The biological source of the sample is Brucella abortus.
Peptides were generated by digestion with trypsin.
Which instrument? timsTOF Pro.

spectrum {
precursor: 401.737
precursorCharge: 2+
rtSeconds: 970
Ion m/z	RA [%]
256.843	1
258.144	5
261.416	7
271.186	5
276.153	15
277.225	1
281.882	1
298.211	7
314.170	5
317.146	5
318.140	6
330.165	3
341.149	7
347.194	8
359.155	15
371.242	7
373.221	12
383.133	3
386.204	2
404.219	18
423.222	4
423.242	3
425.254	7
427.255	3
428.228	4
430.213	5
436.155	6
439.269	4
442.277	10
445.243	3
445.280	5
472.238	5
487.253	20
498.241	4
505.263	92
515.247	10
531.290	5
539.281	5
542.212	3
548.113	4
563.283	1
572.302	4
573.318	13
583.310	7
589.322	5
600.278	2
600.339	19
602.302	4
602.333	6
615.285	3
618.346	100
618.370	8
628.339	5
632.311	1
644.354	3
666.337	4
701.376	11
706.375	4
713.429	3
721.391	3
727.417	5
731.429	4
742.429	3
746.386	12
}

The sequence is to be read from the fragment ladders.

Precursor record: m/z 401.737 | charge 2+ | neutral mass 801.459 Da.

y ladder, starting at 19.018 for water plus a proton, read from the C-terminus:
y2 276.153: +257.135 = maybe A + W, or E + K, or R + T; order not shown
y3 347.194: +71.041 = A
y4 404.219: +57.025 = G
y5 505.263: +101.044 = T
y6 618.346: +113.083 = L/I
y7 731.429: +113.083 = L/I
Mass difference, last y ion to MH+: 71.04 = A

So far the sequence reads ALLTGA[257.135], with masses in place of the unread parts. Each L may be isoleucine.

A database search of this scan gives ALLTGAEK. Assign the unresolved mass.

257.135 = EK (calculated 257.138)
Calculated mass 801.460 Da; observed 801.459 Da.

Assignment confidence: very strong
Ion assignments:
258.144 → y2-H2O
276.153 → y2
298.211 → b3
330.165 → y3-NH3
347.194 → y3
359.155 → internal-TGAE
386.204 → y4-H2O
404.219 → y4
487.253 → y5-H2O
505.263 → y5
600.339 → y6-H2O
618.346 → y6
713.429 → y7-H2O
731.429 → y7
Probable co-eluting peptide: TGAMGPIR (2+, m/z 401.72): y4 442.277, y5 573.318, y6 644.354, y7 701.376